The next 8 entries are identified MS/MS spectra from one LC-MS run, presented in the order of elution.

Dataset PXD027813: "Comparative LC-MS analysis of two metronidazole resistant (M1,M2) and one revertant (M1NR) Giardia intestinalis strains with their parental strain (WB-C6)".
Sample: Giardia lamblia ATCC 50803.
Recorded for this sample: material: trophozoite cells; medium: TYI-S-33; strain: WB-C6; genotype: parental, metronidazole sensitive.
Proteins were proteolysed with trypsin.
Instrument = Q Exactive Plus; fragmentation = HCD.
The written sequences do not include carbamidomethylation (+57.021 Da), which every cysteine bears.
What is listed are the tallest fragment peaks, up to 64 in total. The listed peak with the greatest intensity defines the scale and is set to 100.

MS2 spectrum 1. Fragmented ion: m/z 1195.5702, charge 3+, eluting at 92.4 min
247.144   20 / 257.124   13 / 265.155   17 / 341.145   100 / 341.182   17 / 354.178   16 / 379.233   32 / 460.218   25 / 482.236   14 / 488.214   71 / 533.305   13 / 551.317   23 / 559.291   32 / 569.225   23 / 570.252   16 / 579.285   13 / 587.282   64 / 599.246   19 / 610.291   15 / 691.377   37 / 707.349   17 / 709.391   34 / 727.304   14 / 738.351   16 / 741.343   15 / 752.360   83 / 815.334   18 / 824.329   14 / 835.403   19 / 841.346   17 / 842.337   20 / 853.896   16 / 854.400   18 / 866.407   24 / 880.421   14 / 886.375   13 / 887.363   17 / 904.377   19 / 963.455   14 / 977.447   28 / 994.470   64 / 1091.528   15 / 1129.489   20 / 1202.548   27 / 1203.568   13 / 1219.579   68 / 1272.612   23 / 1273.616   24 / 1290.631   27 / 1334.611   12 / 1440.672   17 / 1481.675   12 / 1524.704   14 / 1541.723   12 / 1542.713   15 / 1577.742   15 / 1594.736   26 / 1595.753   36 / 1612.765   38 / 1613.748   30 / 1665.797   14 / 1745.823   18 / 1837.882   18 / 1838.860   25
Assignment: TAPAPISAPQNNDYTAPQPQQQQQQQPDQFVF at M+2
Match confidence: good, 90%
Chemical formula: C157H232N44O53
Monoisotopic mass: 3581.6811 Da
Observed mass: 3583.689 Da (M+2 peak)
Fragment matches: 247.144 = y2-H2O, 265.155 = y2, 341.145 = int. QPD, 341.182 = b4, 354.178 = int. QPQ, 379.233 = int. PAPI, 482.236 = int. QPQQ, 488.214 = int. PDQF, 533.305 = b6-H2O, 551.317 = b6, 579.285 = int. PQPQQ, 587.282 = int. PDQFV, 610.291 = int. PQQQQ, 691.377 = b8-H2O, 707.349 = int. PQPQQQ, 709.391 = b8, 738.351 = int. PQQQQQ, 752.360 = y6, 880.421 = y7, 1440.672 = b14, 1524.704 = b15-NH3, 1541.723 = b15, 1542.713 = b15 13C, 1594.736 = b16-H2O, 1595.753 = b16-NH3, 1612.765 = b16, 1745.823 = y14, 1837.882 = b18

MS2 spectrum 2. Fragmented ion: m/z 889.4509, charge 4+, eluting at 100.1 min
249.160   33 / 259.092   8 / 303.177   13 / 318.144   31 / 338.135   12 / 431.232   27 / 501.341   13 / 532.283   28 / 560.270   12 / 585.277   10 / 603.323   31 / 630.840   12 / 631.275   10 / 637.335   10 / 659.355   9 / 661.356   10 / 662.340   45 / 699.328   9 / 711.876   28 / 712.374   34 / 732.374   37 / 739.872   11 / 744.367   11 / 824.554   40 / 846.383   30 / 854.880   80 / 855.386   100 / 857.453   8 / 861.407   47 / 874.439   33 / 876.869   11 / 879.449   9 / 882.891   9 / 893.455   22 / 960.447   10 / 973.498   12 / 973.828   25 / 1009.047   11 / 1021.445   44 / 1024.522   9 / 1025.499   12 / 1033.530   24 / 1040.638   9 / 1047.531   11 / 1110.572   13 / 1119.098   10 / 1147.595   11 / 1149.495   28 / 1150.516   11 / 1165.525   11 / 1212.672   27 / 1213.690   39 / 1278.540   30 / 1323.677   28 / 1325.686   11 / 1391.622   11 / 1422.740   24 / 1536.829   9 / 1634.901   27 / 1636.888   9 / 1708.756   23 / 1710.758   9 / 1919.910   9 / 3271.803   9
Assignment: YLTALNPHQADVVLVPIPGYLEQCEEATQQR at M+2
Match confidence: good, 90%
Chemical formula: C157H246N42O50S
Monoisotopic mass: 3551.7719 Da
Observed mass: 3553.774 Da (M+2 peak)
Fragment matches: 249.160 = a2, 259.092 = int. EE, 303.177 = y2, 318.144 = int. PGY, 431.232 = y3, 532.283 = y4, 560.270 = int. PGYLE, 603.323 = y5, 662.340 = b12^2, 711.876 = b13^2, 712.374 = b13^2 13C, 732.374 = y6, 846.383 = y14-NH3^2, 854.880 = y14^2, 855.386 = y14^2 13C, 857.453 = b16-H2O^2, 861.407 = y7, 893.455 = b8-NH3, 1021.445 = y8, 1149.495 = y9, 1278.540 = y10, 1323.677 = b12, 1391.622 = y11, 1422.740 = b13, 1634.901 = b15, 1708.756 = y14

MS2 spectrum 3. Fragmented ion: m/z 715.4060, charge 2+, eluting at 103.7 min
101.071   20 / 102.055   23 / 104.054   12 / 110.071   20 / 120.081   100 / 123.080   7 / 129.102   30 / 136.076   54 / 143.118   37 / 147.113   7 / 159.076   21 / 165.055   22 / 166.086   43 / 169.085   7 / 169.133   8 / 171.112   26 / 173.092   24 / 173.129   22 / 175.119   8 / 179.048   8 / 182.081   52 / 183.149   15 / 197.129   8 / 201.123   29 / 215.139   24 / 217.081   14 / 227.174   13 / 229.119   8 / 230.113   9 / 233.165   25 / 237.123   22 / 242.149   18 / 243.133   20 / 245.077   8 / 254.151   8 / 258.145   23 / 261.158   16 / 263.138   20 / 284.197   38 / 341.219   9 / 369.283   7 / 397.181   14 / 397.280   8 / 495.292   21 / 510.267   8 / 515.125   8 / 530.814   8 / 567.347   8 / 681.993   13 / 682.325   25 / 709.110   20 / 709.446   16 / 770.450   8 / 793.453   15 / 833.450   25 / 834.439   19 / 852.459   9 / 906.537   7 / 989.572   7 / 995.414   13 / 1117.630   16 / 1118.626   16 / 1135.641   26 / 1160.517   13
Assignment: IGIIGGGPAGLTAGIY
Match confidence: good, 90%
Chemical formula: C66H108N16O19
Monoisotopic mass: 1428.7977 Da
Observed mass: 1428.797 Da
Fragment matches: 136.076 = immonium Y, 143.118 = a2, 171.112 = b2, 182.081 = y1, 230.113 = int. TAG, 242.149 = int. AGL, 284.197 = b3, 341.219 = int. GIIG, 369.283 = a4, 397.280 = b4, 793.453 = b10, 906.537 = b11, 989.572 = b12-H2O, 1117.630 = b14-H2O, 1118.626 = b14-H2O 13C, 1135.641 = b14

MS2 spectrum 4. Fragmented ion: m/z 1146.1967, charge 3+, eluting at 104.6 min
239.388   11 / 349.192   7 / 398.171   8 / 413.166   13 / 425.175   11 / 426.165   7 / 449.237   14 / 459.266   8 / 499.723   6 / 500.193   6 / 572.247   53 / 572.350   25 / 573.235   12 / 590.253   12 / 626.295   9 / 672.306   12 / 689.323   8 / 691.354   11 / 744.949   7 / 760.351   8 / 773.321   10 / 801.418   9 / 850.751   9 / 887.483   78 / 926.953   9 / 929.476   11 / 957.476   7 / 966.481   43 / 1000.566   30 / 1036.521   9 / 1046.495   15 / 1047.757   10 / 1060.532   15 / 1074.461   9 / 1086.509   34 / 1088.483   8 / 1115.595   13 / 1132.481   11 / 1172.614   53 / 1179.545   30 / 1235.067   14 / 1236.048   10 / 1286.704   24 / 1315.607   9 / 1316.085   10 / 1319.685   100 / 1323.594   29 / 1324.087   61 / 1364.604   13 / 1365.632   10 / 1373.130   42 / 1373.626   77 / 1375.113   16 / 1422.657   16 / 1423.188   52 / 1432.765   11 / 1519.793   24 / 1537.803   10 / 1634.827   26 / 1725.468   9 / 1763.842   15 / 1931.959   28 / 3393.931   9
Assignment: EAGANFVVCQWGFDDEANHLLMQNDINAVR at M+3
Match confidence: good, 90%
Chemical formula: C148H221N43O48S2
Monoisotopic mass: 3432.5616 Da
Observed mass: 3435.568 Da (M+3 peak)
Fragment matches: 425.175 = b5-H2O, 426.165 = b5-NH3, 459.266 = y4, 572.247 = b6-H2O, 572.350 = y5, 573.235 = b6-NH3, 590.253 = b6, 672.306 = b7-NH3, 689.323 = b7, 801.418 = y7, 926.953 = y16^2, 929.476 = y8, 1060.532 = y9, 1074.461 = b19^2, 1086.509 = y19^2, 1179.545 = y20^2, 1235.067 = y21-NH3^2, 1286.704 = y11, 1323.594 = y22^2, 1324.087 = y22^2 13C, 1364.604 = y23-NH3^2, 1373.130 = y23^2, 1373.626 = y23^2 13C, 1422.657 = y24^2, 1519.793 = y13-H2O, 1537.803 = y13

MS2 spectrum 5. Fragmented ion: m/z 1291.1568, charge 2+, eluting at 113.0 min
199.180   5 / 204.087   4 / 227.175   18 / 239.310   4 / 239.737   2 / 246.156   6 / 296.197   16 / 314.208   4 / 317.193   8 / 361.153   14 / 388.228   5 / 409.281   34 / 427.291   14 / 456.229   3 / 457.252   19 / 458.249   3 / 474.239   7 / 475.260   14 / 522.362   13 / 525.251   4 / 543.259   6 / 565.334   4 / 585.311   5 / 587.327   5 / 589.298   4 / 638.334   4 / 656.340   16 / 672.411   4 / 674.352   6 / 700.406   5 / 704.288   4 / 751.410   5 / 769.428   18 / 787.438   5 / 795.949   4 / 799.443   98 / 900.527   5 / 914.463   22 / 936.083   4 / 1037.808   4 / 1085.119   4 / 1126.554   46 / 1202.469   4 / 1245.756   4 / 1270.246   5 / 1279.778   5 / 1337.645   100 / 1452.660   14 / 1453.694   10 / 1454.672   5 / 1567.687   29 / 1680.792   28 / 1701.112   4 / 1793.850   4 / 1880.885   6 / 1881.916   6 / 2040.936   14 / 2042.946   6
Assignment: ILLSICSLLDDPNPDDPLNSAAAR at M+1
Match confidence: firm, 98%
Chemical formula: C110H182N30O39S
Monoisotopic mass: 2579.2901 Da
Observed mass: 2580.299 Da (M+1 peak)
Fragment matches: 199.180 = a2, 227.175 = b2, 246.156 = y2, 296.197 = int. LLS-H2O, 314.208 = int. LLS, 317.193 = y3, 361.153 = int. SIC, 388.228 = y4, 409.281 = b4-H2O, 427.291 = b4, 457.252 = y5-H2O, 474.239 = int. LSIC, 475.260 = y5, 522.362 = b5-H2O, 589.298 = y6, 672.411 = a6, 700.406 = b6, 769.428 = b7-H2O, 787.438 = b7, 799.443 = y8, 900.527 = b8, 914.463 = y9, 1126.554 = y11, 1337.645 = y13, 1452.660 = y14, 1567.687 = y15, 1680.792 = y16, 1793.850 = y17, 1880.885 = y18, 2040.936 = y19

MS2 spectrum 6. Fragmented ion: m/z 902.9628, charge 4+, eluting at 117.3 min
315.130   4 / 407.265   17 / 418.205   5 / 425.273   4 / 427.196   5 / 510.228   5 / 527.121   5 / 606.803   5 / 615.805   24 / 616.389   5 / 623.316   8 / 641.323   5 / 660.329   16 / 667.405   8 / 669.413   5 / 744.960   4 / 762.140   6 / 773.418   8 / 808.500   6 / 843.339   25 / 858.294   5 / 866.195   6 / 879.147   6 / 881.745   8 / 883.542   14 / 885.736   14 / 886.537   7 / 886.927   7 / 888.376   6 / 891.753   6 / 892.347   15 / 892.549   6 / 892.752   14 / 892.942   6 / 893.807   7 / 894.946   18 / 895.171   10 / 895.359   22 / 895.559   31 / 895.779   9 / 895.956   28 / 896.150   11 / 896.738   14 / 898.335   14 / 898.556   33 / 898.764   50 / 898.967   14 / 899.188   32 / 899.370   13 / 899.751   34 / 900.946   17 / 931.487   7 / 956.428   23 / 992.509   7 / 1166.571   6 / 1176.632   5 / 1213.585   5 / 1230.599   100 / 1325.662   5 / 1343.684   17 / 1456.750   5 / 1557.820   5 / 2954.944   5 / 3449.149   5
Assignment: DQAAEDNVIPLITLEPSGNATILPSDGTILENER at M+3
Match confidence: good, 90%
Chemical formula: C154H253N41O58
Monoisotopic mass: 3604.8108 Da
Observed mass: 3607.822 Da (M+3 peak)
Fragment matches: 315.130 = b3, 418.205 = y3, 427.196 = int. PSGNA, 606.803 = y11-H2O^2, 615.805 = y11^2, 660.329 = y5, 667.405 = int. PLITLE, 773.418 = y6, 843.339 = b8, 931.487 = y8, 956.428 = b9, 992.509 = y19^2, 1166.571 = b11, 1213.585 = y11-NH3, 1230.599 = y11, 1325.662 = y12-H2O, 1343.684 = y12, 1456.750 = y13, 1557.820 = y14

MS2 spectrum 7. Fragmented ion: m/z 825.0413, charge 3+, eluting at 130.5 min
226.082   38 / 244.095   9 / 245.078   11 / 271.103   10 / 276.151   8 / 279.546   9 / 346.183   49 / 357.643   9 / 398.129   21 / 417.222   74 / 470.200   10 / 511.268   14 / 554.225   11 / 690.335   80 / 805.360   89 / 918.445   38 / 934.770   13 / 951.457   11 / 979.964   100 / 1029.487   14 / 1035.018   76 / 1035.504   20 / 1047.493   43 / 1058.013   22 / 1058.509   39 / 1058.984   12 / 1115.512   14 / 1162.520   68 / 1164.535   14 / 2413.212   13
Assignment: ENDGVGCAILFIDEIDCIAGNR + a sodium ion in place of a proton (+21.982 Da) (site open)
Match confidence: good, 90%
Observed mass: 2472.102 Da
Fragment matches: 226.082 = b2-H2O, 244.095 = b2, 346.183 = y3, 398.129 = b4-H2O, 417.222 = y4, 554.225 = b6-H2O, 690.335 = y6, 805.360 = y7, 918.445 = y8, 951.457 = y16^2, 979.964 = y17^2, 1029.487 = b10, 1047.493 = y9, 1058.013 = y19^2, 1058.509 = y19^2 13C, 1115.512 = y20^2

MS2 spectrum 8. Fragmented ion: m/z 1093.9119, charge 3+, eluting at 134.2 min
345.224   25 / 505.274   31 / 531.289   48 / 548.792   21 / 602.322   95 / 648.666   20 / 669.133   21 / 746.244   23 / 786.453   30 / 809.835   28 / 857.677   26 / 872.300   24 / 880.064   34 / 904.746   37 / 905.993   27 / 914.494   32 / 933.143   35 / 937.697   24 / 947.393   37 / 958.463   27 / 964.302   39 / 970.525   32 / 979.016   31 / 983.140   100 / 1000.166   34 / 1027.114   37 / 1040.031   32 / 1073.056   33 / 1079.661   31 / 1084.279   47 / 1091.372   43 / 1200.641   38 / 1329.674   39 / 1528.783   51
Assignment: LIQDQQAQIGMLVAQLGAAESQAQALAADGLR at M+1
Match confidence: good, 90%
Chemical formula: C139H236N42O47S
Monoisotopic mass: 3277.7089 Da
Observed mass: 3278.714 Da (M+1 peak)
Fragment matches: 345.224 = y3, 531.289 = y5, 548.792 = y11-NH3^2, 602.322 = y6, 786.453 = y8, 914.494 = y9, 970.525 = y20^2, 1200.641 = y12, 1329.674 = y13, 1528.783 = y16